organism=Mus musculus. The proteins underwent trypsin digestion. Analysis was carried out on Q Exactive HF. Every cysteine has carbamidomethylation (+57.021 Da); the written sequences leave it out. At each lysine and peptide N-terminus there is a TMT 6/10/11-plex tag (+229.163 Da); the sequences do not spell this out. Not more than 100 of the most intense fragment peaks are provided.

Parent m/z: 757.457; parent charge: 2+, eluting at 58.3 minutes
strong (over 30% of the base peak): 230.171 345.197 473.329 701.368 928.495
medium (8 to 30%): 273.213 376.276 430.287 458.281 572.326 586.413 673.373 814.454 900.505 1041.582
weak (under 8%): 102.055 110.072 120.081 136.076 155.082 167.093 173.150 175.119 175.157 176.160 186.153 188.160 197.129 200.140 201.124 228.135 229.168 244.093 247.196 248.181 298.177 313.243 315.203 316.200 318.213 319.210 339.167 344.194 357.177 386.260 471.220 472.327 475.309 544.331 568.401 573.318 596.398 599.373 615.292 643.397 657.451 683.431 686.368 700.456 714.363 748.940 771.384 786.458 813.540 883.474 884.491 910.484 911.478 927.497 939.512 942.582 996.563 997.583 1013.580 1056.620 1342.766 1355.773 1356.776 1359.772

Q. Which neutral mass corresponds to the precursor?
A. 1512.899 Da [(m/z − 1.00728) × 2].

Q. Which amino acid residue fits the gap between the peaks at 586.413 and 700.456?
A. Measured gap 114.043 versus residue mass 114.043: a match to asparagine (N).

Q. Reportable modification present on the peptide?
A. Negative.

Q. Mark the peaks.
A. 376.276 -> y1 +K, 473.329 -> y2 +P, 586.413 -> y3 +L, 700.456 -> y4 +N, 813.540 -> y5 +L, 942.582 -> y6 +E, 1056.620 -> y7 +N, 345.197 -> b1 +D, 458.281 -> b2 +I, 572.326 -> b3 +N, 701.368 -> b4 +E, 814.454 -> b5 +L, 928.495 -> b6 +N, 1041.582 -> b7 +L, 568.401 -> y3-H2O, 683.431 -> y4-NH3, 910.484 -> b6-H2O, 430.287 -> a2, 544.331 -> a3, 673.373 -> a4, 786.458 -> a5, 900.505 -> a6, 1013.580 -> a7, 748.940 -> precursor-NH3^2+, 200.140 -> int. IN-CO, 228.135 -> int. IN, 244.093 -> int. NE, 339.167 -> int. INE-H2O, 357.177 -> int. INE, 471.220 -> int. NELN, 102.055 -> imm. E, 230.171 -> cleaved tag

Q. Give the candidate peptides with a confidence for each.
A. DINELNLPK
Probability correct: 0.99

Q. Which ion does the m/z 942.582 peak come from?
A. The m/z 942.582 peak is y6, meaning the last 6 residues (ELNLPK), charge 1+.